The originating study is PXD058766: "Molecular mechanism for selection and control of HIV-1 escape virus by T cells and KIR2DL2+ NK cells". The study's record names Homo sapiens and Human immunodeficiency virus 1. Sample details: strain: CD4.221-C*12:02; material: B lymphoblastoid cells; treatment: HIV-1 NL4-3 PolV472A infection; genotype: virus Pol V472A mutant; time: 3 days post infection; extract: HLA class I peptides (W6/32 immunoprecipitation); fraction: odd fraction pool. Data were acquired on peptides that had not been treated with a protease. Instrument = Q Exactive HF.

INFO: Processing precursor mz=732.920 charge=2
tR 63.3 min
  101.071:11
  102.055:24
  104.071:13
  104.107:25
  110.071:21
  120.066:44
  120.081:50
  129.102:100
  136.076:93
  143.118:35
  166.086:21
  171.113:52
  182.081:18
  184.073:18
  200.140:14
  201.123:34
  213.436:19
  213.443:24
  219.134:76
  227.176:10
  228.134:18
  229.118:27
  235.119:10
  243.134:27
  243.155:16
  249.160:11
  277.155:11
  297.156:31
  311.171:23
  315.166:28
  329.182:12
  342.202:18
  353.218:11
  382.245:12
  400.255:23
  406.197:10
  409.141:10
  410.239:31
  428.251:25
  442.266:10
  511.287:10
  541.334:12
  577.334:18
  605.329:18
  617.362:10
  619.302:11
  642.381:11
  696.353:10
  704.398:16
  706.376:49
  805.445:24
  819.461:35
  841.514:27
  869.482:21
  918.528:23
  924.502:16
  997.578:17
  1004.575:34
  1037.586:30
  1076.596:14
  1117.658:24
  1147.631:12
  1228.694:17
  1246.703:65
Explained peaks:
136.08	immonium Y
219.13	y2
1246.70	b12
171.11	b2
120.07	y1
143.12	a2
201.12	y2-H2O
1004.58	b10
410.24	b5-H2O
297.16	b4-H2O
1037.59	y9
315.17	b4
229.12	int. EV
243.13	int. LE
841.51	b9
428.25	b5
805.45	y7-H2O
102.06	y1-H2O
1117.66	b11
400.26	a5
228.13	b3
342.20	int. LEV
1228.69	b12-H2O
924.50	y8
200.14	a3
541.33	b6
329.18	int. AGSI
277.16	int. YL
249.16	int. YL-CO
642.38	b7
227.18	int. II
406.20	int. YLE
Peptide call: VAGSIITKAYLEVT (prob. 99%)
Mods: none | Share of listed intensity explained: 58% | Backbone bonds with an ion: 11 of 13 | From protein: Roundabout homolog 1 (ROBO1, Q9Y6N7) | Taxon: Homo sapiens | Observed mass: 1463.825 Da | Order not fixed by the main ion series: V1-A2, K8-A9